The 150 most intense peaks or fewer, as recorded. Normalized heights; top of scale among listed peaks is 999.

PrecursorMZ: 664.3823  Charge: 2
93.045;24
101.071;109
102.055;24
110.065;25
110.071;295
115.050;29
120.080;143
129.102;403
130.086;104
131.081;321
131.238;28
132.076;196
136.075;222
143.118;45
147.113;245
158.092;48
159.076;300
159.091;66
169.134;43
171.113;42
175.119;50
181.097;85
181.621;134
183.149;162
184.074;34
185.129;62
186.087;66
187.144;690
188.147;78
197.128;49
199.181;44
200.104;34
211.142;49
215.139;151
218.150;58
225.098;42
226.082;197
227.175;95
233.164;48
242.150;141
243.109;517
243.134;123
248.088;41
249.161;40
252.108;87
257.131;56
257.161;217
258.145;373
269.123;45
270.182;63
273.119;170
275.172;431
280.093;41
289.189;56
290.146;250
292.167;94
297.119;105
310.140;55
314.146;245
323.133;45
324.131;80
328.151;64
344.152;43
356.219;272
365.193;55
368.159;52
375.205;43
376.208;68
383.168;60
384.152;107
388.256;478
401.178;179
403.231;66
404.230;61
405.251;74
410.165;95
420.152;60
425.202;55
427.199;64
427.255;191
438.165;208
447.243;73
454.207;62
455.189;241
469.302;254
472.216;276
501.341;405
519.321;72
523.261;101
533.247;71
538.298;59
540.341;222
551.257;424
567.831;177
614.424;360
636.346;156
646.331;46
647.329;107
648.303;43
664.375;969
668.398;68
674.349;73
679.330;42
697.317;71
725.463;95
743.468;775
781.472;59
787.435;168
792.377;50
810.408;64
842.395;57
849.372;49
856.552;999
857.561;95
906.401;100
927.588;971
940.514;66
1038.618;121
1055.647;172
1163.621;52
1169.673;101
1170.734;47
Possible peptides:
- SANQAIELLIQK: 99%
Monoisotopic mass: 1326.7507 Da; Precursor error: -0.5 ppm; Peptide ends: one end was not made by the enzyme
Fragment ions: 101.07 is imm(Q), 102.06 is imm(E), 129.10 is y1-H2O+, 130.09 is y1-NH3+, 131.08 is a2+, 147.11 is y1+, 158.09 is int(AN-CO), 159.08 is b2+, 185.13 is int(AI), 186.09 is int(AN), 199.18 is int(LL-CO), 200.10 is int(QA), 215.14 is int(IE-CO), 227.18 is int(LL), 242.15 is int(IQ), 243.11 is int(NQ), 243.13 is int(IE), 257.16 is y2-H2O+, 258.15 is y2-NH3+, 273.12 is b3+, 275.17 is y2+, 314.15 is int(ANQ), 356.22 is int(IEL), 383.17 is b4-H2O+, 384.15 is b4-NH3+, 388.26 is y3+, 401.18 is b4+, 427.26 is int(AIEL), 454.21 is b5-H2O+, 455.19 is b5-NH3+, 469.30 is int(IELL), 472.22 is b5+, 501.34 is y4+, 519.32 is y9-H2O++, 614.42 is y5+, 697.32 is b7-NH3+, 725.46 is y6-H2O+, 743.47 is y6+, 856.55 is y7+, 857.56 is y7+ isotope, 927.59 is y8+, 940.51 is b9+, 1038.62 is y9-NH3+, 1055.65 is y9+

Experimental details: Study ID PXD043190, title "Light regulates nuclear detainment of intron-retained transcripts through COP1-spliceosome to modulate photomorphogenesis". The sample was taken from Arabidopsis thaliana. Immunoprecipitation of tagged DCS proteins, on-bead Lys-C/trypsin digestion, StageTip cleanup; Easy-nLC 1200 with a 35 cm C18 column, 75 min gradient; Orbitrap Eclipse DDA with HCD fragmentation and ion-trap MS2. Experimental condition: genotype: DCS3 overexpression (HA tag); treatment: immunoprecipitation bait DCS3 (HA tag). Digestion protease: trypsin. Fragmentation technique: HCD.